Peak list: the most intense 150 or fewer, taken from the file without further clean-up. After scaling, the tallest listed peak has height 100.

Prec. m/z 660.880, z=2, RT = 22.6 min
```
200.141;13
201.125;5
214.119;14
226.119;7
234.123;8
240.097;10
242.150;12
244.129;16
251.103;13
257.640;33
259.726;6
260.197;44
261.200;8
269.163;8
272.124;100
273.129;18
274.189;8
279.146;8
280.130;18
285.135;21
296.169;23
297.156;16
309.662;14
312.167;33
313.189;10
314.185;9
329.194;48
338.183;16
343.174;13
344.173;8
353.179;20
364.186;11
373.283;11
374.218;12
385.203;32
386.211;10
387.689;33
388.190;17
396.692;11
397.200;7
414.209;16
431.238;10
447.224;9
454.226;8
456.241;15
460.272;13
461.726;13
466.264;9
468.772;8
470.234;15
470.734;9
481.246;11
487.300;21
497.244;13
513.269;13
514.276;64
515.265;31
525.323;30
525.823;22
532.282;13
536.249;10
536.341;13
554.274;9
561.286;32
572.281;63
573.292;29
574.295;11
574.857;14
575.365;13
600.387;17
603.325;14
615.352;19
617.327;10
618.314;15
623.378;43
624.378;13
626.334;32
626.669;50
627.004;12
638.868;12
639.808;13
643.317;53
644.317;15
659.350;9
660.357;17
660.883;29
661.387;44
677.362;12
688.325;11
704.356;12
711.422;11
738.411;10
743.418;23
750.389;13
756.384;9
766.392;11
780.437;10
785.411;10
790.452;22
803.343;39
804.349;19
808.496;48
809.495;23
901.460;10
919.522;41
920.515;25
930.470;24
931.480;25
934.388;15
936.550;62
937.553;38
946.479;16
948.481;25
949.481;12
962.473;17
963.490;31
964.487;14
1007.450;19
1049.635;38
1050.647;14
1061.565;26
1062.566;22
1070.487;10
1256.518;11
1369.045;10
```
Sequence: GDVIQK[Carbamidomethyl]SYLLK, probability 90%
PTMs: carbamidomethylation on K6
Calculated mass: 1319.7449 Da
Matched intensity: 36%
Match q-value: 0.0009
Protein: Basic juvenile hormone-suppressible protein 2-like (LOC113516016, A0A6J1WMG8)
Residues whose order the peaks leave open: G1-D2, L10-K11
Fragment annotation: {"272.124": "b3", "936.550": "y7", "808.496": "y6", "661.387": "precursor^2+ iso1", "260.197": "y2", "623.378": "y5", "919.522": "y7-NH3", "1049.635": "y8", "937.553": "y7 iso1", "385.203": "b4", "525.323": "y8^2+", "660.883": "precursor^2+", "1061.565": "b9", "931.480": "b8-H2O iso1", "948.481": "b8", "930.470": "b8-H2O", "809.495": "y6 iso1", "1062.566": "b9 iso1", "525.823": "y8^2+ iso1", "273.129": "b3 iso1", "244.129": "a3", "1050.647": "y8 iso1", "574.857": "y9^2+", "536.341": "y4", "460.272": "y7-NH3^2+", "624.378": "y5 iso1", "513.269": "b5", "949.481": "b8 iso1", "373.283": "y3", "364.186": "internal-SYL", "785.411": "b7", "261.200": "y2 iso1"}

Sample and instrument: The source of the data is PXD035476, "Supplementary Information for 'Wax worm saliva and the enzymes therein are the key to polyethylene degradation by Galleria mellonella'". Biological source: Galleria mellonella. The sample: material: saliva; time: larva; medium: beeswax. Proteins were subjected to digestion with trypsin. Source instrument: Q Exactive HF.